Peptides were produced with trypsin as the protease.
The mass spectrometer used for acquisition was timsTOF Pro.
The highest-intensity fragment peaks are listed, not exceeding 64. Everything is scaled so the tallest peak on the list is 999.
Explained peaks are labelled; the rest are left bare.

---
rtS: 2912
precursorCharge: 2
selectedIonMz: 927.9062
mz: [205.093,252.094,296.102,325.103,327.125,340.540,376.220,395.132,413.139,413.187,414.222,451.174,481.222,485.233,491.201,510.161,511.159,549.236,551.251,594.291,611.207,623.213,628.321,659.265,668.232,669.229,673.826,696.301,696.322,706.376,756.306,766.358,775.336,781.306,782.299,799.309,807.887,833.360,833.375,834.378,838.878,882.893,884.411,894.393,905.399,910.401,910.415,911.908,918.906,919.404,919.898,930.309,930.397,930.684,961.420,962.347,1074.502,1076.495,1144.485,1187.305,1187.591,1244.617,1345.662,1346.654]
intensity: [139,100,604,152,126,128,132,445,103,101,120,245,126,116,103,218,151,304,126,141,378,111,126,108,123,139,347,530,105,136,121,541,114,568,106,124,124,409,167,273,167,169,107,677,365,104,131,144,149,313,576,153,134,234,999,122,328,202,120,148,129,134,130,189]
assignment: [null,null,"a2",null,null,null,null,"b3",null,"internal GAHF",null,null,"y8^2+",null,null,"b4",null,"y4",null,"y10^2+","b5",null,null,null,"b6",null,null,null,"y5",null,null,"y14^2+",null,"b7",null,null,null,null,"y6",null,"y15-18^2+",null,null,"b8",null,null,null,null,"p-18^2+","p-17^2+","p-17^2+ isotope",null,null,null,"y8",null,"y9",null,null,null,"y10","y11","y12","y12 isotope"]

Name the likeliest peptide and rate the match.
C(cam)YADTGLLGAHFVC(cam)DR (0.99)

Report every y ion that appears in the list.
y4, y5, y6, y8, y9, y10, y11, y12 and y14.

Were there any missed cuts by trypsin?
Missed cleavages: none.